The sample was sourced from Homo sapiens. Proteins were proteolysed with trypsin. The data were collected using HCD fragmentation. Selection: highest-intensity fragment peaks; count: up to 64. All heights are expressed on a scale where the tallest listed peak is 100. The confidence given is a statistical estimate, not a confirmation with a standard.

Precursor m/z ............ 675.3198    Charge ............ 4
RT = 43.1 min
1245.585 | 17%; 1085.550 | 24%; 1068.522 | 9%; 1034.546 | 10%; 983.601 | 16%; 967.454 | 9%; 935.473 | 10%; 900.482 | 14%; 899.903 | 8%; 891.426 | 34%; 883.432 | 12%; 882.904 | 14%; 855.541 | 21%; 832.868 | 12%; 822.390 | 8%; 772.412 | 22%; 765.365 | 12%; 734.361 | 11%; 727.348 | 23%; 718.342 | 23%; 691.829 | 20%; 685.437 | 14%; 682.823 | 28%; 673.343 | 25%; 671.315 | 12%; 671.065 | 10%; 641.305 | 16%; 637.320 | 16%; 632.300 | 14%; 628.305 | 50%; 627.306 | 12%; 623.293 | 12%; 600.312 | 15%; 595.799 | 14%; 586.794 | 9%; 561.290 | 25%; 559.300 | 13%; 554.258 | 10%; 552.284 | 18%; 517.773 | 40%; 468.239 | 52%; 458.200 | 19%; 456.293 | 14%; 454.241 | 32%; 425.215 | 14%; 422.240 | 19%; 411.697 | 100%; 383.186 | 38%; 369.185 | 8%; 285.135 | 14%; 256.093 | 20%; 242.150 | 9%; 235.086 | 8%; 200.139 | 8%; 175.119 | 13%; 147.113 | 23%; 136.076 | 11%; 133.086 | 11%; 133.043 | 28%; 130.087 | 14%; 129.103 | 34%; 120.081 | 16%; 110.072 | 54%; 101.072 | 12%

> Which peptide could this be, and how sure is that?
RGEDGLHGIVSC(cam)TAC(cam)GQQVNHFQK (secure, 99%)

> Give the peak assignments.
147.113 is y1 | 422.240 is y3 | 559.300 is y4 | 673.343 is y5 | 772.412 is y6 | 1085.550 is y9 | 1245.585 is y10 | 623.293 is y10 2+ | 832.868 is y14 2+ | 967.454 is y17 2+ | 458.200 is b4 | 628.305 is b6 | 765.365 is b7 | 383.186 is b7 2+ | 822.390 is b8 | 411.697 is b8 2+ | 935.473 is b9 | 468.239 is b9 2+ | 1034.546 is b10 | 517.773 is b10 2+ | 561.290 is b11 2+ | 641.305 is b12 2+ | 691.829 is b13 2+ | 727.348 is b14 2+ | 899.903 is b17 2+ | 129.103 is y1-H2O | 130.087 is y1-NH3 | 1068.522 is y9-NH3 | 552.284 is b11-H2O 2+ | 632.300 is b12-H2O 2+ | 682.823 is b13-H2O 2+ | 718.342 is b14-H2O 2+ | 600.312 is a6 | 671.065 is precursor-NH3 4+ | 285.135 is internal-HF | 101.072 is Imm-Q | 110.072 is Imm-H | 120.081 is Imm-F | 133.043 is Imm-C(cam) | 671.315 is precursor-NH3 4+ iso1

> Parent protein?
Transcriptional regulator ATRX (ATRX, P46100), residues 160 to 183.

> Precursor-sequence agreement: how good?
A theoretical m/z of 675.3198 puts the error at 0.0 ppm.